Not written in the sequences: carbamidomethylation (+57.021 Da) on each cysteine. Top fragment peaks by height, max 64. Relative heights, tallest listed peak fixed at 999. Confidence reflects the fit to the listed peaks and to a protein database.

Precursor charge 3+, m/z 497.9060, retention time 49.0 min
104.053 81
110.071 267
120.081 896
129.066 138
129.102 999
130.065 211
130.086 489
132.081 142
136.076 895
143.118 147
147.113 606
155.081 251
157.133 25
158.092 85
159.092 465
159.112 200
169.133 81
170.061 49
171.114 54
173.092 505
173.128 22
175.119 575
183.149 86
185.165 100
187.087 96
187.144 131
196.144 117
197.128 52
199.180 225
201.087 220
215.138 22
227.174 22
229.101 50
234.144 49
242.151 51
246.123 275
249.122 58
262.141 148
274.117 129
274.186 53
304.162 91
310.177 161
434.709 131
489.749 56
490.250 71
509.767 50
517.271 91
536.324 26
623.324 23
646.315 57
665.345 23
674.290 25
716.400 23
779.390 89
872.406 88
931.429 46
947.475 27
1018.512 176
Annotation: y1 +K = 147.11; y2 +D = 262.14; y4 +EV = 490.25; y8 = 947.48; y9 +A = 1018.51; y9²⁺ = 509.77; y11²⁺ +SW = 646.32; b2 +AE = 201.09; y1-H2O = 129.10; y1-NH3 = 130.09; a2 = 173.09; Imm-W = 159.09
Potential peptides:
1. AESWASVRDEVDK | 99%
Mods: none
Elemental formula: C63H98N18O24
Mass error: -2.7 ppm
Explained intensity: 37%
Order not fixed by the main ion series: A1-E2, S3-W4, S6-D9, E10-V11

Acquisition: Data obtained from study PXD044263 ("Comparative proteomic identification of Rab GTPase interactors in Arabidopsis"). The sample was prepared from Arabidopsis thaliana. Sample details: strain: Col-0; material: roots; treatment: naphthyl acetic acid; dose: 5 µM; time: 3 days after treatment (17 days growth); medium: 0.3x Murashige and Skoog, 1% sucrose, liquid; extract: anti-GFP co-immunoprecipitation of crosslinked microsomes. The proteins were cleaved with trypsin. Acquisition was done on Q Exactive.